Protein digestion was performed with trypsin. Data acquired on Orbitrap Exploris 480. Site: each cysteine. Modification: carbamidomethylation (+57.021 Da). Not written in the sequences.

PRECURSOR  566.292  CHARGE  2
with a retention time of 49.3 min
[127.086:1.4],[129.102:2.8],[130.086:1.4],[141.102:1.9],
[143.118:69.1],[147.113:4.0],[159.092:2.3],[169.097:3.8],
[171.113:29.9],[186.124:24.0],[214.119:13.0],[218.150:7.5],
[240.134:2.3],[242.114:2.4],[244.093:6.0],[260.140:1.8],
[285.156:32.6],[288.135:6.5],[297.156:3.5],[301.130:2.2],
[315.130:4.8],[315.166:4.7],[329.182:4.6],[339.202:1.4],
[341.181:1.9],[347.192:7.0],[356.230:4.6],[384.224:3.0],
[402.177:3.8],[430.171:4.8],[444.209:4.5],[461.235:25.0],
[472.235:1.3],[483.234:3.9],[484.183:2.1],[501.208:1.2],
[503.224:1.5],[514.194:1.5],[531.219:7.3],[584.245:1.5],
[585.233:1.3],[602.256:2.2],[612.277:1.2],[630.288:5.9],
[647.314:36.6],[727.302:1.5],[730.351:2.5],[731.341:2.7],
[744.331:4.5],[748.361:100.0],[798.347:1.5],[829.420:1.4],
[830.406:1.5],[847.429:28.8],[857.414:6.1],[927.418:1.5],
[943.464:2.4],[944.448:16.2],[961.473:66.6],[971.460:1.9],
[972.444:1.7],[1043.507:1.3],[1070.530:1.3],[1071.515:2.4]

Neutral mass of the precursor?
1130.569 Da. Working: subtract the proton mass 1.00728 from the m/z, then multiply by 2.

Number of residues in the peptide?
Peptide length = 10 residues.

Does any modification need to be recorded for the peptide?
No modification to report.

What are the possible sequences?
AVNVTWNEAK - 0.99

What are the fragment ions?
129.102 y1-H2O, 130.086 y1-NH3, 143.118 a2, 147.113 y1, 159.092 imm(W), 171.113 b2, 186.124 internal VN-CO, 214.119 internal VN, 218.150 y2, 244.093 internal NE, 260.140 internal TW-CO, 285.156 b3, 288.135 internal TW, 297.156 internal NVT-H2O, 301.130 internal WN, 315.130 internal NEA, 315.166 internal NVT, 329.182 y3-H2O, 347.192 y3, 356.230 a4, 384.224 b4, 402.177 internal TWN, 430.171 internal WNE, 444.209 y4-NH3, 461.235 y4, 472.235 y8-H2O²⁺, 501.208 internal WNEA, 531.219 internal TWNE, 630.288 y5-NH3, 647.314 y5, 730.351 y6-H2O, 731.341 y6-NH3, 748.361 y6, 829.420 y7-H2O, 830.406 y7-NH3, 847.429 y7, 943.464 y8-H2O, 944.448 y8-NH3, 961.473 y8, 1043.507 y9-NH3

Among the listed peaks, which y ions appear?
y1, y2, y3, y4, y5, y6, y7 and y8.

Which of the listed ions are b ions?
b2, b3 and b4.